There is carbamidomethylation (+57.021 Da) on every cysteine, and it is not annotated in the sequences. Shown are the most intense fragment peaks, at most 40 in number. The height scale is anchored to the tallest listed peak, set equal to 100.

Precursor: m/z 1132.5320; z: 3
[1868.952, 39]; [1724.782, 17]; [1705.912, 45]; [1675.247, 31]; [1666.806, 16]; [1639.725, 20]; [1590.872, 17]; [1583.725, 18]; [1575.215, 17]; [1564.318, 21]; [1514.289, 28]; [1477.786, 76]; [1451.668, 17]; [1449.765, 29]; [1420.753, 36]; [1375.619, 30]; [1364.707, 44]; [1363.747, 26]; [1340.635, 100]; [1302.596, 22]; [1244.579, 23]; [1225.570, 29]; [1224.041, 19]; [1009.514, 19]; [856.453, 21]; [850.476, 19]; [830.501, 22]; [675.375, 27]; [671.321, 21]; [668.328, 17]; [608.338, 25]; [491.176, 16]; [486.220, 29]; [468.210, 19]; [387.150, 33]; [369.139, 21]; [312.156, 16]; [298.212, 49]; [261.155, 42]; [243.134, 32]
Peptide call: EIIQQGPGWLELSEMTDQPDYDLETFVNK
How sure: strong
Not ruled out: none found
Calculated monoisotopic mass: 3394.5915 Da
Matched intensity: 31%
Bond coverage: 8 of 28
Protein: Kinesin-like protein KIF2C (KIF2C, P70096)
Measured neutral mass: 3394.574 Da
Fragment ions:
* 261.155 = y2+ +NK
* 608.338 = y5+ +TFV
* 850.476 = y7+ +LE
* 1340.635 = y11+
* 1583.725 = y13+ +DQ
* 243.134 = b2+ +EI
* 1009.514 = b9+
* 1364.707 = b12+ +LEL
* 1225.570 = y10-H2O+
* 1451.668 = y12-NH3+
* 491.176 = int PDYD

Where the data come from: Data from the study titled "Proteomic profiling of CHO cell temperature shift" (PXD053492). Origin (species): Cricetulus griseus. Sample conditions: strain: CHO-K1 (monoclonal antibody producing); material: cells; medium: SFM-II; treatment: temperature shift to 31 °C. Digestion enzyme: trypsin. Instrument = Orbitrap Eclipse; fragmentation = HCD.